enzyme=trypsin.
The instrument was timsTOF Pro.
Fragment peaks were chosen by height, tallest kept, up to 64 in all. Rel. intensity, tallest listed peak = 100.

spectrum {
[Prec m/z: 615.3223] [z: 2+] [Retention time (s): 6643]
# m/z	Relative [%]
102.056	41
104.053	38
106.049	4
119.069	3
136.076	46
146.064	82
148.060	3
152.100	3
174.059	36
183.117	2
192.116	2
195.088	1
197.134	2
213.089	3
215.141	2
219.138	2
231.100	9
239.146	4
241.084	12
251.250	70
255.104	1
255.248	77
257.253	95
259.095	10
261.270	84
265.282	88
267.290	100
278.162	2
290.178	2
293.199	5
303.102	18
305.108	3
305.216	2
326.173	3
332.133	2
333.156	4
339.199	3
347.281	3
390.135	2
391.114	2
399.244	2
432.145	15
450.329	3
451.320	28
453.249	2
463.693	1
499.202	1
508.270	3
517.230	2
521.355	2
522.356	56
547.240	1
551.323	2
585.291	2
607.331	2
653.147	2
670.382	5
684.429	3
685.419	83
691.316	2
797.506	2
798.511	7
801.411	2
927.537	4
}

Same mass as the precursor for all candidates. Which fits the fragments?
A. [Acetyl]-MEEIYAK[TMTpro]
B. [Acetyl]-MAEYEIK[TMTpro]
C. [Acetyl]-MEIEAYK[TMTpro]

A - [Acetyl]-MEEIYAK[TMTpro].

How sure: confident, 99%
Marked peaks:
102.06  Imm-E
104.05  Imm-M
136.08  Imm-Y
146.06  a1
174.06  b1
303.10  b2
305.22  cleaved tag
432.15  b3
451.32  y1
522.36  y2
685.42  y3
798.51  y4
927.54  y5